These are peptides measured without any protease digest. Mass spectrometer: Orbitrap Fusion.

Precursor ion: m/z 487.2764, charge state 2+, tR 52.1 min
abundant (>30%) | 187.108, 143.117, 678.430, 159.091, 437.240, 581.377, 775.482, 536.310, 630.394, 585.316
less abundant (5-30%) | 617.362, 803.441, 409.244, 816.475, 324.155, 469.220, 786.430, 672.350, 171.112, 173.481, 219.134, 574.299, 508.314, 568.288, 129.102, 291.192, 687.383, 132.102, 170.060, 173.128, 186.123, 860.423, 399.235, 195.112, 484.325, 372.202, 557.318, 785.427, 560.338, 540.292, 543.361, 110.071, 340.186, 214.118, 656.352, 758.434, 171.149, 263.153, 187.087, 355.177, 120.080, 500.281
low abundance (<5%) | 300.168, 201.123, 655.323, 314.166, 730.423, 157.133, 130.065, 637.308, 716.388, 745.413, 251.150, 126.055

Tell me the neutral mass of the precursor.
972.538 Da, i.e. (m/z − 1.00728) × 2.

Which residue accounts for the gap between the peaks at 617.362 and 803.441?
The gap equals 186.079 and corresponds to tryptophan (W), which has a residue mass of 186.079.

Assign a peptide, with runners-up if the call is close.
AVWGKNVSL
Reliability: almost certain
Other contenders: none close

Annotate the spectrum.
y1 at 132.102 | a2 at 143.117 | W immonium at 159.091 | b2 at 171.112 | y2-18 at 201.123 | y2 at 219.134 | GKN internal at 300.168 | WGK internal at 372.202 | GKNV internal at 399.235 | y5 at 560.338 | y6 at 617.362 | b6 at 656.352 | y7-18 at 785.427 | y7 at 803.441

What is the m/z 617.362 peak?
Peak at m/z 617.362, assigned y6: the last 6 residues (GKNVSL), charge 1+.

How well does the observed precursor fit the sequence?
Referenced to the computed m/z of 487.2769, the error is -1.0 ppm.